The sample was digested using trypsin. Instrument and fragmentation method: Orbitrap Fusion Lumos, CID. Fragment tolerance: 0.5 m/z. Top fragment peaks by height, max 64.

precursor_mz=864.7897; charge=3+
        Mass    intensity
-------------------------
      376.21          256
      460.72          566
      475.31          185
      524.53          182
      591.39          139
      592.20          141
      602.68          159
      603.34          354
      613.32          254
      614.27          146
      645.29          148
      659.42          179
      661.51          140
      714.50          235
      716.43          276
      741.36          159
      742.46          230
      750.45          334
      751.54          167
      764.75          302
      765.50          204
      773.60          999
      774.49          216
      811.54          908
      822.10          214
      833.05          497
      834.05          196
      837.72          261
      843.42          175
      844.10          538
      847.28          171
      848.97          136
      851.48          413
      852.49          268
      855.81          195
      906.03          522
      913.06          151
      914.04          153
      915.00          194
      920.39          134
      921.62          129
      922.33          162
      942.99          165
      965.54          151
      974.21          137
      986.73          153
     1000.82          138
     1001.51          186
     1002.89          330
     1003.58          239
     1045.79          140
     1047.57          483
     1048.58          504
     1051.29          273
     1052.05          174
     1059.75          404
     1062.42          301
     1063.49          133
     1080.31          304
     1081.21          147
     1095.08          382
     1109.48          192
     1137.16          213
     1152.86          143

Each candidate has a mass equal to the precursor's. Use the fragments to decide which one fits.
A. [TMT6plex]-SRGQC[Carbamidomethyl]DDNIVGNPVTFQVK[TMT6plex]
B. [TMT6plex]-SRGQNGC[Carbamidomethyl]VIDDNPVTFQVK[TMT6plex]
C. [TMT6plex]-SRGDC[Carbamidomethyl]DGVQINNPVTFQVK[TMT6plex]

The answer is C. Match counts for b and y ions: 15 for A, 13 for B and 19 for C.

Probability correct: 99%
Annotated peaks:
y1	376.21
b6²⁺	460.72
y2	475.31
b9²⁺	602.68
y3	603.34
b4	645.29
b10²⁺	659.42
b11²⁺	716.43
y4	750.45
y4 iso1	751.54
b12²⁺	773.60
b13²⁺	822.10
y5	851.48
y5 iso1	852.49
b15-H2O²⁺	913.06
b6	920.39
y7	1047.57
b17²⁺	1059.75
b18²⁺	1109.48